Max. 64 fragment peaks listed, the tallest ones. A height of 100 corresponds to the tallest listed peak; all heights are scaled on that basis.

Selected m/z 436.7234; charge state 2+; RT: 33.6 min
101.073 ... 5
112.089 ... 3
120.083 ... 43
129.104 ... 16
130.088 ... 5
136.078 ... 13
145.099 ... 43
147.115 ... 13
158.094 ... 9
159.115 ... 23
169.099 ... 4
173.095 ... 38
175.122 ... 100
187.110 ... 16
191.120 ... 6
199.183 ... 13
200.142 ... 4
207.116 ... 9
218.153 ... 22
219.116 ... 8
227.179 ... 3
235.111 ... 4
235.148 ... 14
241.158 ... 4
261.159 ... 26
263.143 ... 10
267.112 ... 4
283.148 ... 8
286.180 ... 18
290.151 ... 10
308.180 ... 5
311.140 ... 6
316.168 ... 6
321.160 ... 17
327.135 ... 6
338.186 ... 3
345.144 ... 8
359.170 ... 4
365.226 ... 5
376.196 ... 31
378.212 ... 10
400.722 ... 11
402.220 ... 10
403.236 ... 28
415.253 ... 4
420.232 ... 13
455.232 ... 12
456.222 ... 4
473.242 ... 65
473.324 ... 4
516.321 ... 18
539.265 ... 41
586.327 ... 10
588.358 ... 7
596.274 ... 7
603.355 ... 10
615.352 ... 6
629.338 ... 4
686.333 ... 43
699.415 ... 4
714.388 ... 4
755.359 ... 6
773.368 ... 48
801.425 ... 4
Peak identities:
112.09	imm(R-NH3)
120.08	imm(F)
136.08	imm(Y)
158.09	y1-NH3
159.12	a2
169.10	b2-H2O
175.12	y1
187.11	b2
207.12	int(SF-CO)
235.11	int(SF)
316.17	b3-H2O
359.17	y3-NH3
376.20	y3
539.27	y4
686.33	y5
755.36	y6-H2O
773.37	y6
Top hit: VSFYSNR
Assignment confidence: confident
Molecular formula: C39H57N11O12
Error: +15.4 ppm
Share of listed intensity explained: 42%
Cleavages seen: 5 of 6
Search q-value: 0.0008
Protein: Anion ABC transporter (Permease)-Major facilitator superfamily MFS_1 transporter (BTBSAS_10108, A0A1D2KVI3)
Protein's organism: Brochothrix thermosphacta
Measured neutral mass: 871.432 Da
Residues whose order the peaks leave open: S5-N6

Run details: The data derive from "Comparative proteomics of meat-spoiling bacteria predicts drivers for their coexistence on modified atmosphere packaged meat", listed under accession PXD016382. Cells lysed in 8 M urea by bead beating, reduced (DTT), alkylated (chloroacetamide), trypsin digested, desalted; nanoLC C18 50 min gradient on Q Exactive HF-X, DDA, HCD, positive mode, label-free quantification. Conditions of this sample: material: bacterial cells; medium: meat simulation medium; time: exponential growth phase. The digestion used trypsin. Acquired on Q Exactive HF-X with HCD.